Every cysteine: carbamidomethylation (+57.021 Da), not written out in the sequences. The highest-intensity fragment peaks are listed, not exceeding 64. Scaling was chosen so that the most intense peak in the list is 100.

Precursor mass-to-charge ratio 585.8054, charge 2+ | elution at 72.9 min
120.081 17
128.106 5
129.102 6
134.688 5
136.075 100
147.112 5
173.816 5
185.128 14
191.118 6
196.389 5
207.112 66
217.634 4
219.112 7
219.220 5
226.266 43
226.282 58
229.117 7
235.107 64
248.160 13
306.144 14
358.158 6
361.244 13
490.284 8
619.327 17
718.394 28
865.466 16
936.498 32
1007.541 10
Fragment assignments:
* 147.112 = y1 +K
* 248.160 = y2 +T
* 361.244 = y3 +I
* 490.284 = y4 +E
* 619.327 = y5 +E
* 718.394 = y6 +V
* 865.466 = y7 +F
* 936.498 = y8 +A
* 1007.541 = y9 +A
* 235.107 = b2 +YA
* 306.144 = b3 +A
* 129.102 = y1-H2O
* 207.112 = a2
* 191.118 = int(AF-CO)
* 219.112 = int(AF)
* 229.117 = int(VE)
* 358.158 = int(VEE)
* 120.081 = imm. F
* 136.075 = imm. Y
Shortlist:
1. YAAFVEEITK - 0.99
Molecular formula: C55H83N11O17; Calculated mass: 1169.5968 Da; Mass error: -0.5 ppm; Matched intensity: 75%; Cleavages seen: 9 of 9; Observed mass: 1169.596 Da; Stretches of unproven order: none

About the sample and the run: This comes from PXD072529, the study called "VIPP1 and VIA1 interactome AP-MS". Species listed for the study: Synechocystis sp. PCC 6803 and Chlamydomonas reinhardtii. Sample details: extract: co-immunoprecipitation eluate, in-gel trypsin digest. Enzyme used for proteolysis: trypsin. Peptide fragmentation: HCD.